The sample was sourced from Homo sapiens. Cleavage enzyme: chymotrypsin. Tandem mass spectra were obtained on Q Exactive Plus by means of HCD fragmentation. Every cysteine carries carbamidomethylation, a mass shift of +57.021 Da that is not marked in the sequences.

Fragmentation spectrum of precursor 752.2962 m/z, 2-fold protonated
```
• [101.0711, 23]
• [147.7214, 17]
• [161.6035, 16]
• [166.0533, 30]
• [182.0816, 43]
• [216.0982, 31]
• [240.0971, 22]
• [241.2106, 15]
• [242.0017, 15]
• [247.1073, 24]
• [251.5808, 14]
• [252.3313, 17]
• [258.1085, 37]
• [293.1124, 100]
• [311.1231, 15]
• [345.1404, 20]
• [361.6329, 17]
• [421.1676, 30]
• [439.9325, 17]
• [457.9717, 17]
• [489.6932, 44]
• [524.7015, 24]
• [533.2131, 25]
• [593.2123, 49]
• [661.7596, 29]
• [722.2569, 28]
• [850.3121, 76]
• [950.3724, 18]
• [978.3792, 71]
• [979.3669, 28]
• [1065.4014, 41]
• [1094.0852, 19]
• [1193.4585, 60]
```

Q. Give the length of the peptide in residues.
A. The peptide is 11 residues long.

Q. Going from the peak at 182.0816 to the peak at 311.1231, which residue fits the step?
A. With a residue mass of 129.0426, glutamate (E) matches the gap of 129.0415.

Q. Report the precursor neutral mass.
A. M = (m/z − 1.00728) × 2 = 1502.578 Da.

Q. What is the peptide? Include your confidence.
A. RCEM[+15.9949]EQQSQEY 99%

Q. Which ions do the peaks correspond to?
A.
101.0711  imm. Q
182.0816  y1
216.0982  internal QS
240.0971  internal EQ-H2O
258.1085  internal EQ
293.1124  y2-H2O
311.1231  y2
345.1404  internal SQE
361.6329  b5^2
421.1676  y3-H2O
489.6932  b7^2
524.7015  b8-NH3^2
533.2131  b8^2
593.2123  b4
661.7596  b10^2
722.2569  b5
850.3121  b6
978.3792  b7
1065.4014  b8
1193.4585  b9

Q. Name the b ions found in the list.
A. b4, b5, b6, b7, b8, b9 and b10.

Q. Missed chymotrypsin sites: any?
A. None were missed.